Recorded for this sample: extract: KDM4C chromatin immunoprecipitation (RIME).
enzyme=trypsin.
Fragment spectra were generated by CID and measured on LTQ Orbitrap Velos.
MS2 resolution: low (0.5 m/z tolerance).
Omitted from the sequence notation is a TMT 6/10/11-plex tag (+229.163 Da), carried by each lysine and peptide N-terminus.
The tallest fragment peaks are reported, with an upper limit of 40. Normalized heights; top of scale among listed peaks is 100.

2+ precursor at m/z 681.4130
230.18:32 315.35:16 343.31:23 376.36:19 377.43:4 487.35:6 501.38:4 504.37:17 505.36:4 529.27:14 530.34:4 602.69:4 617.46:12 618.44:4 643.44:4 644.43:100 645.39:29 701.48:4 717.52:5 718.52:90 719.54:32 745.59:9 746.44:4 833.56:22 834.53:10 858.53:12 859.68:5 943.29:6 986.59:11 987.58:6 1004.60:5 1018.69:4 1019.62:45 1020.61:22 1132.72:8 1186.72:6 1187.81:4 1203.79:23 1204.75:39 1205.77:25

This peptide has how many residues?
Its length is 7 residues.

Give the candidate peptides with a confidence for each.
IWDTLQK
Chance of being right: 99%

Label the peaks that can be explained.
b_3 = 644.43, y_4 = 718.52, y_6 = 1019.62, y_4 13C = 719.54, b_3 13C = 645.39, b_1 = 343.31, y_6 13C = 1020.61, y_5 = 833.56, y_1 = 376.36, y_2 = 504.37, a_1 = 315.35, b_2 = 529.27, y_3 = 617.46, b_5 = 858.53, b_6 = 986.59, y_5 13C = 834.53, b_4 = 745.59, y_2-NH3 = 487.35, b_6 13C = 987.58, a_4 = 717.52, b_5 13C = 859.68, y_2 13C = 505.36, y_4-NH3 = 701.48, b_4 13C = 746.44, y_3 13C = 618.44, a_2 = 501.38, y_1 13C = 377.43, b_2 13C = 530.34

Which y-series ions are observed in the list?
y1, y2, y3, y4, y5 and y6.

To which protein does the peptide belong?
Leucine-rich PPR motif-containing protein, mitochondrial (LRPPRC, P42704), residues 149 to 155.

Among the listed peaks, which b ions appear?
b1, b2, b3, b4, b5 and b6.

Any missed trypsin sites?
No.